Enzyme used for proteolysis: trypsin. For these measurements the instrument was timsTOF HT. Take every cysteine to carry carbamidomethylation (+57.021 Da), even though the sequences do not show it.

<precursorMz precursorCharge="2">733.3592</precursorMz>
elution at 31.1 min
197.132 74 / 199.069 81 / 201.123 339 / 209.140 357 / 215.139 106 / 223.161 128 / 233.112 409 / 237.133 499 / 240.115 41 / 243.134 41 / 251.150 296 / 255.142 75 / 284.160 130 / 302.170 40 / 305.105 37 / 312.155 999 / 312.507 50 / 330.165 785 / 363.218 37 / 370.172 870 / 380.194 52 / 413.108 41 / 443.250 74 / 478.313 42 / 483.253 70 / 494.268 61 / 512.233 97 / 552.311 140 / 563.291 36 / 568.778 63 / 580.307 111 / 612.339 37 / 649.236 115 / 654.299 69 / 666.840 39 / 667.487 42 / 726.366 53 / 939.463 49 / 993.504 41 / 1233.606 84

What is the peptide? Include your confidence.
LSELHCDKLHVD
Posterior probability: 0.99
Other possibilities: none close

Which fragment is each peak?
201.123,b2
209.140,int. HV-CO
215.139,int. EL-CO
233.112,y2
237.133,int. HV
243.134,int. EL
251.150,int. LH
302.170,a3
312.155,b3-H2O
330.165,b3
370.172,y3
380.194,int. ELH
443.250,b4
478.313,int. KLHV
483.253,y4
494.268,int. DKLH
512.233,y8^2
552.311,a5
568.778,y9^2
580.307,b5
666.840,b11^2
1233.606,b10

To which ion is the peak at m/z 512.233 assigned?
Ion y8^2 is the peak at m/z 512.233: the last 8 residues (HCDKLHVD), charge 2+.

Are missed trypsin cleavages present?
1, C-terminal to K8.

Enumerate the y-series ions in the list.
y2, y3, y4, y8 and y9.

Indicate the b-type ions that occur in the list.
b2, b3, b4, b5, b10 and b11.